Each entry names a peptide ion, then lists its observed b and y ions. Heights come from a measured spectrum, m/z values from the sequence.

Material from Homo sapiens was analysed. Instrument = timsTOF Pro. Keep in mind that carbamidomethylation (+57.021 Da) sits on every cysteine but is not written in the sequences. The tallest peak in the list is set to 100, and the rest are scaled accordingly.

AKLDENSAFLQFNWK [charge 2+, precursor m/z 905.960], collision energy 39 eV
428.250 38 b4
447.235 45 y3
557.293 30 b5
594.303 70 y4
722.362 32 y5
758.368 73 b7
829.405 100 b8
835.446 80 y6
976.473 38 b9
982.515 15 y7
1089.557 37 b10
1140.584 35 y9
1217.616 17 b11
1254.627 35 y10
1364.684 62 b12
1383.669 60 y11
1478.727 72 b13
1611.780 63 y13

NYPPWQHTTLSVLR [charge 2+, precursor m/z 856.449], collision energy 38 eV
474.303 98 y4
1054.600 82 y9
1125.511 43 b9
1240.680 100 y10
1337.732 90 y11
1434.785 88 y12

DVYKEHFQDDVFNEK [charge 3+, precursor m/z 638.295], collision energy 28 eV
386.685 71 b6++
390.198 60 y3
460.219 100 b7++
524.248 35 b8++
537.267 56 y4
571.262 44 y9++
581.762 34 b9++
636.335 12 y5
639.275 31 b10++
639.791 40 y10++
704.312 41 y11++
751.362 10 y6
768.360 10 y12++
772.362 18 b6
849.892 96 y13++
866.389 62 y7
994.448 35 y8
1047.489 81 b8
1141.516 34 y9
1162.516 20 b9
1277.543 36 b10
1278.575 40 y10

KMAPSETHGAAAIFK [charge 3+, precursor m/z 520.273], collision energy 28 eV
294.181 58 y2
339.203 46 y7++
407.265 61 y3
407.732 60 y8++
458.256 81 y9++
470.221 85 b9++
478.302 54 y4
505.740 82 b10++
515.265 30 b5
541.258 51 b11++
566.293 43 y11++
576.777 100 b12++
614.820 79 y12++
620.377 33 y6
644.307 25 b6
650.338 35 y13++
677.398 44 y7
715.858 39 y14++
814.457 60 y8
915.505 11 y9
1044.547 58 y10
1081.510 24 b11
1131.579 13 y11
1152.547 25 b12
1228.632 27 y12

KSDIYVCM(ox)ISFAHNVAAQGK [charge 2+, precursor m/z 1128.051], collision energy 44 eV
444.245 18 b4
866.408 100 b7
1129.575 18 y11
1389.694 42 y13
1549.725 58 y14

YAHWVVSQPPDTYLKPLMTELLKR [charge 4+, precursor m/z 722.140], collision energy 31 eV
372.167 82 b3
416.298 9 y3
486.240 100 b8++
529.382 13 y4
534.767 45 b9++
550.828 76 y9++
558.246 29 b4
614.876 53 y10++
657.314 81 b5
658.425 31 y5
691.330 76 b12++
756.383 23 b6
759.472 24 y6
803.473 53 y13++
843.415 41 b7
860.987 40 y14++
890.513 23 y7
909.513 72 y15++
958.040 59 y16++
971.473 16 b8
998.520 18 b17++
1003.597 35 y8
1064.040 34 b18++
1065.585 50 y18++
1100.650 27 y9
1179.085 86 b20++
1228.745 10 y10
1504.892 8 y12

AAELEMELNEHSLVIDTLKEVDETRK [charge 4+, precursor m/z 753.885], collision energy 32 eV
272.124 100 b3
385.208 41 b4
404.262 57 y3
502.772 57 y8++
514.251 31 b5
533.304 25 y4
609.838 11 y10++
645.291 38 b6
648.331 22 y5
723.894 66 y12++
747.400 25 y6
873.486 27 y15++
876.442 22 y7
1004.537 51 y8
1006.537 28 y17++
1063.558 51 y18++
1184.621 84 y20++
1250.142 50 y21++

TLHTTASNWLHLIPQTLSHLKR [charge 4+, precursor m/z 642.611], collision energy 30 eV
303.214 71 y2
320.698 100 y5++
352.198 37 b3
377.240 63 y6++
416.298 43 y3
427.764 48 y7++
453.246 51 b4
540.320 86 y9++
553.357 28 y4
596.862 59 y10++
625.330 43 b6
631.817 55 b11++
640.389 41 y5
653.404 33 y11++
688.359 70 b12++
712.362 36 b7
721.933 49 y12++
753.473 28 y6
778.475 11 y13++
826.405 98 b8
854.521 48 y7
857.457 28 b15++
982.579 11 y8
1008.039 52 b18++
1012.485 48 b9
1058.095 70 y18++
1079.632 41 y9
1305.800 46 y11
1488.796 12 b13

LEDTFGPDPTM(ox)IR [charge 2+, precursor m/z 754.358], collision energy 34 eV
243.134 53 b2
288.203 28 y2
358.161 58 b3
435.238 24 y3
459.209 66 b4
633.339 74 y5
663.298 29 b6
845.419 43 y7
902.440 100 y8
1150.556 63 y10
1265.583 22 y11

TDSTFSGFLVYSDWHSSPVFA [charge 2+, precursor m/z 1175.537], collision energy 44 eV
433.245 83 y4
552.230 32 b5
639.262 25 b6
843.352 27 b8
930.447 45 y8
956.436 12 b9
1045.474 23 y9
1055.504 12 b10
1132.506 100 y10
1295.569 14 y11
1394.638 60 y12

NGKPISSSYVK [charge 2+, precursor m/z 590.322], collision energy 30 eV
496.277 16 y4
583.309 100 y5
670.341 79 y6
783.425 79 y7
880.477 98 y8
1033.531 91 b10

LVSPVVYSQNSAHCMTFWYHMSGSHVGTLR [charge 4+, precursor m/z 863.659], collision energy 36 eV
446.272 60 y4
496.313 100 b5
522.766 48 y10++
595.381 28 b6
758.445 59 b7
826.453 51 y8
1035.461 12 y17++
1044.526 45 y10
1181.584 29 y11
1183.025 39 y20++
1478.657 47 y25++
1530.727 15 y13